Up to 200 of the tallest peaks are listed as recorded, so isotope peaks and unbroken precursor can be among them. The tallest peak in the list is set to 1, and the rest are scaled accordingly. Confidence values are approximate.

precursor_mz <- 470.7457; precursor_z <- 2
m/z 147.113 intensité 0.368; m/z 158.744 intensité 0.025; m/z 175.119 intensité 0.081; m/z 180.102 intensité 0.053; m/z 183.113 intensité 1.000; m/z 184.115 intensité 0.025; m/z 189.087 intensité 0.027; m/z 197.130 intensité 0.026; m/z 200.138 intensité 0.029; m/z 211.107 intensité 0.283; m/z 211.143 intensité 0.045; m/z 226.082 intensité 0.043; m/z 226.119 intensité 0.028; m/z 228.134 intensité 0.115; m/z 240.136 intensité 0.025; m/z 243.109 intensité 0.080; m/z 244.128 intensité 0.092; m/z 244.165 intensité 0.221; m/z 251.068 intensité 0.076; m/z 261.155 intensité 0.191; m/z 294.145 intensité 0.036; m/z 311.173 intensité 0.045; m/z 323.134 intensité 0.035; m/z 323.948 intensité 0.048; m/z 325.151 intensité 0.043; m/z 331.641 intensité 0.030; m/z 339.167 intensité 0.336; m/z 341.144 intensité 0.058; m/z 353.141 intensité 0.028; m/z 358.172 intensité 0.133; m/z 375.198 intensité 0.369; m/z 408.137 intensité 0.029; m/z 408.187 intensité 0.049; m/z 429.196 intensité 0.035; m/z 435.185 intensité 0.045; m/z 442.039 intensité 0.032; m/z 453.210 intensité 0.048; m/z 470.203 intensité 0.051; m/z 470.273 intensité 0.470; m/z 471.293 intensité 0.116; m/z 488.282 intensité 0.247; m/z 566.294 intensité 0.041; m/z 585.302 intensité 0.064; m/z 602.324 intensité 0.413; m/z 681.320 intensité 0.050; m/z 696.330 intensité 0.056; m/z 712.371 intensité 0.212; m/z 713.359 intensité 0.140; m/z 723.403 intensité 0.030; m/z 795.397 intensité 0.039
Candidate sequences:
#1 (-17.03)-QVQNLNNK (very strong)
Formula: C39H65N13O14 | Error: -0.6 ppm | Backbone bonds with an ion: 6 of 7 | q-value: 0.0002 | Observed mass: 939.477 Da
Annotated peaks: 147.113 y1, 183.113 a2, 184.115 a2 13C, 200.138 internal VQ-28, 211.107 b2, 228.134 internal VQ, 243.109 internal QN, 244.128 y2-17, 261.155 y2, 311.173 a3, 339.167 b3, 358.172 y3-17, 375.198 y3, 453.210 b4, 470.273 y4-18, 488.282 y4, 566.294 b5, 585.302 y5-17, 602.324 y5, 713.359 y6-17

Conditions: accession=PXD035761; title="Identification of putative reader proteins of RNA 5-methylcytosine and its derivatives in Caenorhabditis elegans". Sample species: Caenorhabditis elegans. RNA pulldown study to find proteins that read 5-methylcytosine (m5C) and its oxidised derivatives (hm5C, hm5Cm, f5C) in C. elegans. Biotinylated RNA baits carrying modified cytosines in single-strand, double-strand and loop contexts were incubated with whole-worm lysates from gravid adults, with beads-only and unmodified-C baits as controls, in biological triplicate. Sample conditions: material: whole worm lysate, RNA bait pulldown; time: gravid adult; medium: NGM plates with E. coli HB101. Protease for the digest: trypsin. Acquisition instrument: Q Exactive. These are deconvoluted peaks, so an ion of higher charge, the precursor included, can appear at its 1+ m/z.